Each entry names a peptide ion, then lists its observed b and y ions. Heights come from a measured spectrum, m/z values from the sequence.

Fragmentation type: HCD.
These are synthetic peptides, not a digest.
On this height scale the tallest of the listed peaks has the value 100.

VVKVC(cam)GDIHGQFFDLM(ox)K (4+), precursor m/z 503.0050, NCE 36
147.113   82 <y1>
199.144   24 <b2>
294.148   100 <y2>
327.239   59 <b3>
407.232   79 <y3>
426.307   10 <b4>
504.768   8 <b9²⁺>
522.259   74 <y4>
533.279   22 <b10²⁺>
569.771   28 <y9²⁺>
597.308   32 <b11²⁺>
604.292   22 <y15³⁺>
626.313   17 <y10²⁺>
669.328   34 <y5>
670.843   6 <b12²⁺>
712.337   8 <y12²⁺>
758.387   16 <b7>
792.353   34 <y13²⁺>
801.890   8 <b14²⁺>
816.396   22 <y6>
841.887   27 <y14²⁺>
1001.476   54 <y8>
1138.535   20 <y9>

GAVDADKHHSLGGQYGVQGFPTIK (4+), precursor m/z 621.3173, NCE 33
129.066   4 <b2>
147.113   13 <y1>
228.134   10 <b3>
229.652   3 <y4²⁺>
260.197   9 <y2>
343.161   7 <b4>
361.245   7 <y3>
395.727   6 <y7²⁺>
414.198   2 <b5>
458.297   53 <y4>
458.557   5 <b14³⁺>
466.223   2 <b9²⁺>
509.739   4 <b10²⁺>
529.225   3 <b6>
531.918   4 <b16³⁺>
566.281   6 <b11²⁺>
594.791   4 <b12²⁺>
605.366   9 <y5>
623.302   12 <b13²⁺>
657.320   3 <b7>
662.387   60 <y6>
676.354   4 <y13²⁺>
687.331   100 <b14²⁺>
768.863   12 <b15²⁺>
790.446   44 <y7>
797.374   99 <b16²⁺>
846.908   19 <b17²⁺>
889.514   8 <y8>
931.438   5 <b9>
946.536   5 <y9>

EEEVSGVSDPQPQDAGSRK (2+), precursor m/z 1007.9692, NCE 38
259.092   18 <b2>
388.135   21 <b3>
447.267   5 <y4>
487.203   2 <b4>
518.305   30 <y5>
542.281   7 <y10²⁺>
631.257   6 <b6>
633.331   6 <y6>
858.443   39 <y8>
1083.554   100 <y10>
1198.581   5 <y11>
1285.613   14 <y12>
1384.682   1 <y13>
1528.735   6 <y15>

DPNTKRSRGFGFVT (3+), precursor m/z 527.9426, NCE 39
120.066   100 <y1>
213.087   4 <b2>
219.134   8 <y2>
327.130   2 <b3>
428.178   1 <b4>
478.257   3 <b8²⁺>
506.768   1 <b9²⁺>
513.778   1 <y9²⁺>
570.292   2 <y5>
608.813   40 <b11²⁺>
628.349   4 <y11²⁺>
682.347   34 <b12²⁺>
685.370   8 <y12²⁺>
731.881   2 <b13²⁺>
733.897   2 <y13²⁺>
1216.618   1 <b11>

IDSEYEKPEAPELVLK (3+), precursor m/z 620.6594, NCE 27
147.113   6 <y1>
229.118   40 <b2>
260.197   7 <y2>
316.150   4 <b3>
349.726   7 <y6²⁺>
445.193   2 <b4>
472.349   2 <y4>
498.292   9 <y9²⁺>
562.340   9 <y10²⁺>
626.861   5 <y11²⁺>
698.445   9 <y6>
708.393   29 <y12²⁺>
769.482   3 <y7>
772.914   13 <y13²⁺>
800.891   3 <b14²⁺>
816.430   100 <y14²⁺>
873.943   87 <y15²⁺>
898.524   2 <y8>
995.577   27 <y9>
1123.672   3 <y10>

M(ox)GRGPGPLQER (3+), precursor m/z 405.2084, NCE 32
175.119   34 <y1>
216.614   1 <y3²⁺>
286.634   5 <b6²⁺>
304.162   22 <y2>
321.682   29 <y5²⁺>
335.160   12 <b7²⁺>
361.165   2 <b3>
398.719   4 <y7²⁺>
418.187   6 <b4>
432.220   100 <y3>
533.791   34 <y10²⁺>
545.304   89 <y4>
572.261   70 <b6>
642.357   33 <y5>
699.378   25 <y6>
796.431   2 <y7>
853.453   6 <y8>

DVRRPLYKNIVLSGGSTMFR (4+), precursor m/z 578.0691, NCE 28
175.119   24 <y1>
322.187   9 <y2>
419.247   13 <b10³⁺>
421.695   12 <y8²⁺>
452.270   32 <b11³⁺>
453.228   16 <y3>
478.237   9 <y9²⁺>
489.965   22 <b12³⁺>
514.804   7 <b8²⁺>
518.975   11 <b13³⁺>
537.982   7 <b14³⁺>
554.276   20 <y4>
556.990   14 <b15³⁺>
571.825   21 <b9²⁺>
628.367   57 <b10²⁺>
641.308   18 <y5>
677.901   72 <b11²⁺>
698.329   31 <y6>
734.443   45 <b12²⁺>
755.350   73 <y7>
777.959   17 <b13²⁺>
806.470   7 <b14²⁺>
842.383   100 <y8>
955.467   51 <y9>

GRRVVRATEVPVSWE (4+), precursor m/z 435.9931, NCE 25
148.060   100 <y1>
334.140   15 <y2>
370.231   3 <b3>
375.560   21 <b10³⁺>
407.911   61 <b11³⁺>
440.933   40 <b12³⁺>
469.944   66 <b13³⁺>
513.302   12 <b9²⁺>
562.836   40 <b10²⁺>
611.362   17 <b11²⁺>
660.897   30 <b12²⁺>
686.367   3 <y12²⁺>
704.413   13 <b13²⁺>

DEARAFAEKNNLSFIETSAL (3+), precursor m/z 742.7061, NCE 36
132.102   100 <y1>
203.139   53 <y2>
245.077   14 <b2>
543.252   17 <b5>
623.794   24 <b11²⁺>
680.336   22 <b12²⁺>
690.321   43 <b6>
723.852   16 <b13²⁺>
761.358   51 <b7>
797.386   51 <b14²⁺>
853.928   24 <b15²⁺>
890.400   74 <b8>
918.450   23 <b16²⁺>